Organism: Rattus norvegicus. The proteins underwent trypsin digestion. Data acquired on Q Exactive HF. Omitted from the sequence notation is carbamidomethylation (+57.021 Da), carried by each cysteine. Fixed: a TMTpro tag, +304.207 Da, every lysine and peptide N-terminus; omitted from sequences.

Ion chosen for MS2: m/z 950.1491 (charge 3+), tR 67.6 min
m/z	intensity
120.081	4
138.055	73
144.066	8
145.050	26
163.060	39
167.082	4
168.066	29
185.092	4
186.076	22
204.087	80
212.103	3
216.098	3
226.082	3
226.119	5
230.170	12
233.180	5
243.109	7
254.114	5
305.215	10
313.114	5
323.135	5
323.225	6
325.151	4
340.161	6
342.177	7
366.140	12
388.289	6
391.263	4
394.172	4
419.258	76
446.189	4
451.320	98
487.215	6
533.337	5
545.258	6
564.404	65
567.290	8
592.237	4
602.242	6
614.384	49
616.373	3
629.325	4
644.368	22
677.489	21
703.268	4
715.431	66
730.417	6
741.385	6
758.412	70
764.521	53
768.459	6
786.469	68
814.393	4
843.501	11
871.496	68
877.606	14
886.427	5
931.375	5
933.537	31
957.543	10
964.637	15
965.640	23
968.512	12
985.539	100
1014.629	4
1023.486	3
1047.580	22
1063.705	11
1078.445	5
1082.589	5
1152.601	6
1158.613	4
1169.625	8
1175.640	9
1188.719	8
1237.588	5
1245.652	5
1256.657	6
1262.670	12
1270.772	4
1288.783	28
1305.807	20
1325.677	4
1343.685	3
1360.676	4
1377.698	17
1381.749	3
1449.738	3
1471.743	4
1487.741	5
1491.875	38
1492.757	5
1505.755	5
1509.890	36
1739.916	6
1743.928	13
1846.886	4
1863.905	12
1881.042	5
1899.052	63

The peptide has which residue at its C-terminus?
It is lysine (K).

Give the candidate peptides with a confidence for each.
NPQNINPSSSQN[+0.9840]SQNFATYK, 0.99

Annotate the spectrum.
120.081 → imm. F
167.082 → internal PS-H2O
185.092 → internal PS
212.103 → internal NP
216.098 → internal SQ
226.119 → internal PQ
243.109 → internal QN
305.215 → whole tag
340.161 → internal PQN
342.177 → internal NIN
391.263 → a1
419.258 → b1
451.320 → y1
487.215 → internal PSSSQ
567.290 → internal PQNIN
602.242 → internal PSSSQN[+0.9840]
614.384 → y2
616.373 → a3
644.368 → b3
715.431 → y3
730.417 → a4
741.385 → b4-NH3
758.412 → b4
768.459 → y4-H2O
786.469 → y4
843.501 → a5
871.496 → b5
933.537 → y5
957.543 → a6
968.512 → b6-NH3
985.539 → b6
1047.580 → y6
1082.589 → b7
1152.601 → b8-NH3
1158.613 → y7-NH3
1169.625 → b8
1175.640 → y7
1245.652 → y8-NH3
1256.657 → b9
1262.670 → y8
1325.677 → b10-H2O
1343.685 → b10
1360.676 → y9-NH3
1377.698 → y9
1471.743 → b11
1487.741 → y10-H2O
1505.755 → y10
1846.886 → y14-NH3
1863.905 → y14